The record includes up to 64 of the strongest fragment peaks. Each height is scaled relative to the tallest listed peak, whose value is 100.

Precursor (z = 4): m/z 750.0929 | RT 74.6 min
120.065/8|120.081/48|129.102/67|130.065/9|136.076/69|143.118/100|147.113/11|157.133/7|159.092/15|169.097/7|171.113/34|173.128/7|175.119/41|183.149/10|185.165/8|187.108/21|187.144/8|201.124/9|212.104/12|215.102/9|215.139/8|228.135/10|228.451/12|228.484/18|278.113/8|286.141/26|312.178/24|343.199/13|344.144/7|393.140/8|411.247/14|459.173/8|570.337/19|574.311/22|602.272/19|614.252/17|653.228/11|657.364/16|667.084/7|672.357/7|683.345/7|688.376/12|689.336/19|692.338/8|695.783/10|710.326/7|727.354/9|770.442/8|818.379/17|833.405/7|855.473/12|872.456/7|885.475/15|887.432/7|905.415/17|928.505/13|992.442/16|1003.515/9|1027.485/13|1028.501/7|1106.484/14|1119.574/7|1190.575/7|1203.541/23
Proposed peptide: GLDVEDVKFVINYDYPNSSEDYVHR with an aluminium ion in place of three protons (+23.958 Da) (unlocalised)
ID confidence: probable, 90%
Organism: Homo sapiens; Neutral mass: 2996.342 Da
Marked peaks: 120.081 imm(F) | 136.076 imm(Y) | 143.118 a2 | 171.113 b2 | 175.119 y1 | 187.108 int(DV-CO) | 212.104 int(PN) | 215.102 int(DV) | 228.135 int(IN) | 278.113 int(NY) | 286.141 b3 | 312.178 y2 | 343.199 int(DVK) | 393.140 int(NYD) | 411.247 y3 | 574.311 y4 | 602.272 y10++ | 653.228 b6 | 689.336 y5 | 818.379 y6 | 905.415 y7 | 992.442 y8 | 1106.484 y9 | 1203.541 y10

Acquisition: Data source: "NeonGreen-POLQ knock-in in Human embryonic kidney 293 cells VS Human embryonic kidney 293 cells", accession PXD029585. In terms of species, the sample is from Homo sapiens. Conditions of this sample: strain: HEK-293T; material: nuclear extract; extract: mNeonGreen-Trap immunoprecipitation. Digestion was done with trypsin. Instrument = Orbitrap Exploris 480; fragmentation = HCD.